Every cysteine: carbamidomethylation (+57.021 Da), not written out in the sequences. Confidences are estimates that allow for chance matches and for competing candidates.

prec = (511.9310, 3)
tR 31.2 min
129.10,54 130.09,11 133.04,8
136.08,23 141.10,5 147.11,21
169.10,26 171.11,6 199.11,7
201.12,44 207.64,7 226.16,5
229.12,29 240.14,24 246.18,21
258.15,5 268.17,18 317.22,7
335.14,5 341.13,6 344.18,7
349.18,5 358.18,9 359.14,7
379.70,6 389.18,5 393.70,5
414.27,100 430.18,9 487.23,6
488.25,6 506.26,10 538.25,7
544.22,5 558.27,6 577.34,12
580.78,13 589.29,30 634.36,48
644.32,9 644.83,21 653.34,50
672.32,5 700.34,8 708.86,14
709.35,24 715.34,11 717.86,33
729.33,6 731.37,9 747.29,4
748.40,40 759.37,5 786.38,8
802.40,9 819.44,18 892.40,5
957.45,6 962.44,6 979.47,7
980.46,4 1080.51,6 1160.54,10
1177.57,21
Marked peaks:
* 147.11 = y1
* 246.18 = y2
* 317.22 = y3
* 414.27 = y4
* 207.64 = y4^2
* 577.34 = y5
* 634.36 = y6
* 748.40 = y7
* 819.44 = y8
* 979.47 = y9
* 1177.57 = y11
* 589.29 = y11^2
* 653.34 = y12^2
* 717.86 = y13^2
* 229.12 = b2
* 715.34 = b6
* 358.18 = b6^2
* 786.38 = b7
* 393.70 = b7^2
* 957.45 = b9
* 129.10 = y1-H2O
* 130.09 = y1-NH3
* 731.37 = y7-NH3
* 962.44 = y9-NH3
* 1160.54 = y11-NH3
* 580.78 = y11-NH3^2
* 644.83 = y12-NH3^2
* 708.86 = y13-H2O^2
* 709.35 = y13-NH3^2
* 349.18 = b6-H2O^2
* 201.12 = a2
* 506.26 = p-NH3^3
* 141.10 = internal PA-CO
* 169.10 = internal PA
* 171.11 = internal AV
* 199.11 = internal PT
* 226.16 = internal KP
* 240.14 = internal EK-H2O
* 258.15 = internal EK
* 268.17 = internal PAV
* 335.14 = internal NGY
* 341.13 = internal PTC-H2O
* 359.14 = internal PTC
* 430.18 = internal PTCA
* 487.23 = internal KPTC
* 544.22 = internal PTCAN
* 133.04 = imm(C(cam))
* 136.08 = imm(Y)
Proposed peptide: VEKPTCANGYPAVK 0.99
PTMs: only the fixed ones
Precursor mass error: +3.6 ppm
Cleavages seen: 12 of 13
Protein match: Mucin-5AC (MUC5AC, P98088)
Residues: 4891-4904
Neutral mass: 1532.771 Da
Residues whose order the peaks leave open: P4-T5

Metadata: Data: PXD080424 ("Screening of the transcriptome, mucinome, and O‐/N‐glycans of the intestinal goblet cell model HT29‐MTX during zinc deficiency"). Origin (species): Homo sapiens. Proteins were digested with trypsin. Instrument: Orbitrap Eclipse, HCD.